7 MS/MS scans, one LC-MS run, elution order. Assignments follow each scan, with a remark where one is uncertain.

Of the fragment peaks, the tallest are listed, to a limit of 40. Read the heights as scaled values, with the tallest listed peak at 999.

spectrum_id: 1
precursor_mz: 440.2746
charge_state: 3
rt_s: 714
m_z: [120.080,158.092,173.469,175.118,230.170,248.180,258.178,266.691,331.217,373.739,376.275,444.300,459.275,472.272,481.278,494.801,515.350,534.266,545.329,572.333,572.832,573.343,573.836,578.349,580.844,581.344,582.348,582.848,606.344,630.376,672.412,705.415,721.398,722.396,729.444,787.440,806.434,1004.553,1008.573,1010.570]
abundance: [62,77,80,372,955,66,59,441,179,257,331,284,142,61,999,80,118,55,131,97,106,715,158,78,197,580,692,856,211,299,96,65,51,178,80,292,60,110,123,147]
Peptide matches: {"[TMT6plex]-TIEVDRK[TMT6plex]": 0.99}
Assignments:
whole tag 230.170
y2-NH3++ 258.178
y2++ 266.691
b1+ 331.217
y4++ 373.739
y1+ 376.275
b2+ 444.300
b6++ 472.272
y6++ 494.801
y2-NH3+ 515.350
b3+ 573.343
y3-NH3+ 630.376
b4+ 672.412
y4-NH3+ 729.444
b5+ 787.440

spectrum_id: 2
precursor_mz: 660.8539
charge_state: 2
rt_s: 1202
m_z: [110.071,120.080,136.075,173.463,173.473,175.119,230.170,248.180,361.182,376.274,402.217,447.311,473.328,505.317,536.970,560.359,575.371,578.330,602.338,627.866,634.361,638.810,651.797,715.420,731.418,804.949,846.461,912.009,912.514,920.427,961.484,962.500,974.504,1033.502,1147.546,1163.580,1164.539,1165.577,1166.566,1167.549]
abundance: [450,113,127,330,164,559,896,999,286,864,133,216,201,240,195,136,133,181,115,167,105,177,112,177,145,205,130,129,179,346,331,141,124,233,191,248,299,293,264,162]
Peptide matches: {"[TMT6plex]-EAMETELIR": 0.80, "[TMT6plex]-EEQAEEK[TMT6plex]": 0.10}
The evidence is split between these peptides.
Assignments, taking the likeliest candidate:
y1+ 175.119
whole tag 230.170
b6+ 920.427
y8+ 962.500
b7+ 1033.502

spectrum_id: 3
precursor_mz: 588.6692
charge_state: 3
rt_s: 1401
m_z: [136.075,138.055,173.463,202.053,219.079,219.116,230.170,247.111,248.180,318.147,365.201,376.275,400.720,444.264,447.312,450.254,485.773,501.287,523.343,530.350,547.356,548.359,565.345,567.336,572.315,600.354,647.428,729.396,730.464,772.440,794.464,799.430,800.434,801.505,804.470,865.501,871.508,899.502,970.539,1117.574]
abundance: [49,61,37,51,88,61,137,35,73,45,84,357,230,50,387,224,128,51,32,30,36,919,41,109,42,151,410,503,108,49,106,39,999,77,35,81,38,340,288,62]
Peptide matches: {"[TMT6plex]-VDGVEAVAM[Oxidation]VTAK[TMT6plex]": 0.99}
Assignments:
AM[Oxidation] internal 219.079
M[Oxidation]V-CO internal 219.116
whole tag 230.170
M[Oxidation]V internal 247.111
VAM[Oxidation] internal 318.147
y1+ 376.275
b2+ 444.264
y2+ 447.312
b3+ 501.287
y3-H2O+ 530.350
y3+ 548.359
p-CH4SO+++ 567.336
b4+ 600.354
y4+ 647.428
b5+ 729.396
y5-CH4SO+ 730.464
a6+ 772.440
y5+ 794.464
b6+ 800.434
y6-CH4SO+ 801.505
y6+ 865.501
a7+ 871.508
b7+ 899.502
b8+ 970.539
b9+ 1117.574

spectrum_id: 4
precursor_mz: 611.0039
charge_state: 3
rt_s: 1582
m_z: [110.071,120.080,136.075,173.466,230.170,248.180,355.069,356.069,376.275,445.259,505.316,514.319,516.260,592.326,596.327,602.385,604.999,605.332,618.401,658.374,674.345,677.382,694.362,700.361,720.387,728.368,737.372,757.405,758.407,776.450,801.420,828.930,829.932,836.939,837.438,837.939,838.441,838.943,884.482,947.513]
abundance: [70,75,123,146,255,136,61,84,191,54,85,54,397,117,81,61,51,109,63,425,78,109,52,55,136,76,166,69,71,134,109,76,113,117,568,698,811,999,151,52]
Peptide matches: {"[TMT6plex]-GTGFQLNPIEIEQR": 0.90}
Assignments:
immonium F 120.080
whole tag 230.170
b3+ 445.259
b4+ 592.326
p-H2O+++ 604.999
p-H2O+++ isotope 605.332
y5+ 674.345
b5+ 720.387
y7+ 884.482
b7+ 947.513

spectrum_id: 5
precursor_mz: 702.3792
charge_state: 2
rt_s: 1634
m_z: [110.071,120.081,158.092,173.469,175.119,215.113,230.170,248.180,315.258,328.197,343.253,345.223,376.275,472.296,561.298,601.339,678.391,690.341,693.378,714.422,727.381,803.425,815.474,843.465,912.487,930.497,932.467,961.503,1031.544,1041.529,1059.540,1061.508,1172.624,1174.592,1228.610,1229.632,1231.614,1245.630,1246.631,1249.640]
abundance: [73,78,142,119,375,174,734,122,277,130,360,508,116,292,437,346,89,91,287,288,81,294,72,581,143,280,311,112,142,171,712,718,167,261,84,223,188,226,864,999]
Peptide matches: {"[TMT6plex]-IEELESELGR": 0.99}
Assignments:
y1-NH3+ 158.092
y1+ 175.119
y2-NH3+ 215.113
whole tag 230.170
a1+ 315.258
y3-NH3+ 328.197
b1+ 343.253
y3+ 345.223
b2+ 472.296
y5+ 561.298
b3+ 601.339
y6+ 690.341
p-H2O++ 693.378
b4+ 714.422
y7+ 803.425
a5+ 815.474
b5+ 843.465
b6-H2O+ 912.487
b6+ 930.497
y8+ 932.467
a7+ 1031.544
b7-H2O+ 1041.529
b7+ 1059.540
y9+ 1061.508
b8+ 1172.624

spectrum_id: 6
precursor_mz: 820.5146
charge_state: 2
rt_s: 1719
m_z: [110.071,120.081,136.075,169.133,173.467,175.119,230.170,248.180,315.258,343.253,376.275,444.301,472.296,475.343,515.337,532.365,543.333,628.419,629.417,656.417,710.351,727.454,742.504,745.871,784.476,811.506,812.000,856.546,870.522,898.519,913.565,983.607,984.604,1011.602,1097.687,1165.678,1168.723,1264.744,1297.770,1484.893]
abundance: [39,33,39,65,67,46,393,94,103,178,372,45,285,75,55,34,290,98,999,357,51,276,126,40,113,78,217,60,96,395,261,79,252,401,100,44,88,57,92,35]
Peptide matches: {"[TMT6plex]-LEALAGNLPGVK[TMT6plex]": 0.90}
Assignments:
whole tag 230.170
a1+ 315.258
b1+ 343.253
y1+ 376.275
a2+ 444.301
b2+ 472.296
y2+ 475.343
a3+ 515.337
y3+ 532.365
b3+ 543.333
a4+ 628.419
y4+ 629.417
b4+ 656.417
b5+ 727.454
y5+ 742.504
b6+ 784.476
p-H2O++ 811.506
p-NH3++ 812.000
y6+ 856.546
a7+ 870.522
b7+ 898.519
y7+ 913.565
a8+ 983.607
y8+ 984.604
b8+ 1011.602
y9+ 1097.687
b10+ 1165.678
y10+ 1168.723
b11+ 1264.744
y11+ 1297.770

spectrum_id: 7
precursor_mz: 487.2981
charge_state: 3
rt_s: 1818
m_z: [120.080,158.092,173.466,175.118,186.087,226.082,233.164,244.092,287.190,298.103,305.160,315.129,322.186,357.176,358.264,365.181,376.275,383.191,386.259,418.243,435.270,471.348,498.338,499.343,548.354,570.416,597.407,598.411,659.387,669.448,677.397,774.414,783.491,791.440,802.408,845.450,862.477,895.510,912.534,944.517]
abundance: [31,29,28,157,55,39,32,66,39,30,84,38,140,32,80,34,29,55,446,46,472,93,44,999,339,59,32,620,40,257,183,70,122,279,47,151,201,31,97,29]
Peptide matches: {"[TMT6plex]-GVIVANEILFR": 0.99}
Assignments:
immonium F 120.080
y1-NH3+ 158.092
y1+ 175.118
AN internal 186.087
NE-H2O internal 226.082
NE internal 244.092
b1+ 287.190
y2-NH3+ 305.160
ANE internal 315.129
y2+ 322.186
NEI internal 357.176
a2+ 358.264
b2+ 386.259
y3-NH3+ 418.243
y3+ 435.270
a3+ 471.348
b3+ 499.343
y4+ 548.354
a4+ 570.416
b4+ 598.411
y5-H2O+ 659.387
b5+ 669.448
y5+ 677.397
y6-NH3+ 774.414
b6+ 783.491
y6+ 791.440
y7-NH3+ 845.450
y7+ 862.477
b7-NH3+ 895.510
b7+ 912.534
y8-NH3+ 944.517

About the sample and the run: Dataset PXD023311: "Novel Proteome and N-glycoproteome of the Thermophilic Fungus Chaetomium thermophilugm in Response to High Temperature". The biological source of the sample is Thermochaetoides thermophila. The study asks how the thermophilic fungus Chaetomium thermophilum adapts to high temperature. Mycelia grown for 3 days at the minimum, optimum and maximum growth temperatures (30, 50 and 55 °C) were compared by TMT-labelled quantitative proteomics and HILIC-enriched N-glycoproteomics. Experimental condition: strain: CGMCC 3.17990; material: mycelium; medium: CCM medium; time: 3 days growth; temperature: 30, 50 and 55 °C mixed in one TMT set; fraction: 2. Protein digestion was performed with trypsin. The mass spectrometer used was Q Exactive Plus, with HCD as the fragmentation method.